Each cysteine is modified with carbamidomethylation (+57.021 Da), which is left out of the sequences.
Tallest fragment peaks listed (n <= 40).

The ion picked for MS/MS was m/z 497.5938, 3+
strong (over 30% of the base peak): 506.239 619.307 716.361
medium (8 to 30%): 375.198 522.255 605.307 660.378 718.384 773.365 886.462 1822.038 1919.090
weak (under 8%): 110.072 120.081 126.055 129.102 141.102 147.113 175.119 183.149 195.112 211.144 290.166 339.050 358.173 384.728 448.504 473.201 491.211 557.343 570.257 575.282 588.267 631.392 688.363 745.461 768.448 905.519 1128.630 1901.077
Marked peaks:
175.119	y1
375.198	y3
506.239	y4
605.307	y5
718.384	y6
211.144	b2
886.462	b8
358.173	y3-NH3
183.149	a2
Putative peptide: LPPYSSQLVMAER (confident)
Modified residues: none
Error: -0.2 ppm
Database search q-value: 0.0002
Measured neutral mass: 1489.760 Da

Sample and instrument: Species: Homo sapiens. DSP-crosslinked HCT116 lysates; antibody pull-down on protein G magnetic beads, on-column trypsin digestion, C18 StageTips; 50 cm PepMap column, 140 min gradient, Q Exactive Plus, data-dependent top-10 HCD; MaxQuant/Andromeda peak lists. Sample conditions: strain: HCT116; material: cells; treatment: DSP crosslinking; extract: immunoprecipitation, on-bead tryptic digest. Proteins were cut into peptides with trypsin. The instrument was Q Exactive Plus. Fragment m/z values are singly charged equivalents where a charge could be assigned, and as recorded otherwise.